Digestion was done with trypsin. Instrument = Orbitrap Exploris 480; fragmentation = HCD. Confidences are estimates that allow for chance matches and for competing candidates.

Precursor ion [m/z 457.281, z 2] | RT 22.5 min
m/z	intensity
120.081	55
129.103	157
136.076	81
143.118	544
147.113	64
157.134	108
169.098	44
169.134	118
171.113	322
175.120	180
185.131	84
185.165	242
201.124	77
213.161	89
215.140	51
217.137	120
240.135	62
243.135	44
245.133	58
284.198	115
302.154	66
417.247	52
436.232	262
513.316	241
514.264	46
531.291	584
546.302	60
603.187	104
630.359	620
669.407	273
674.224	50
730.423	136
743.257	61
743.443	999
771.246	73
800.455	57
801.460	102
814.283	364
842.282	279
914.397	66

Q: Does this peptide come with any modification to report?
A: Negative.

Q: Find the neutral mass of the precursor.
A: 912.547 Da, the result of (m/z minus 1.00728) times 2.

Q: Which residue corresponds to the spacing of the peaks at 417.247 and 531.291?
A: The difference is 114.044, which corresponds to asparagine (N), residue mass 114.043.

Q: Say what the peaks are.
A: {"y1": 175.120, "y3": 417.247, "y4": 531.291, "y5": 630.359, "y6": 743.443, "b2": 171.113, "b3": 284.198, "y4-NH3": 514.264, "a2": 143.118, "internal VL-CO": 185.165, "internal VL": 213.161, "internal LE-CO": 215.140, "internal LE": 243.135}

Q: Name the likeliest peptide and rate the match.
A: AVLVNLER (0.99)

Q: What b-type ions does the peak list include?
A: b2 and b3.

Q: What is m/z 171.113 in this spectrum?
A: The annotation at m/z 171.113 is b2, which stands for the first 2 residues (AV), charge 1+.

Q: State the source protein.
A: DNA-binding response regulator LytR (lytR, Q72EI2, Nitratidesulfovibrio vulgaris), residues 210 to 217.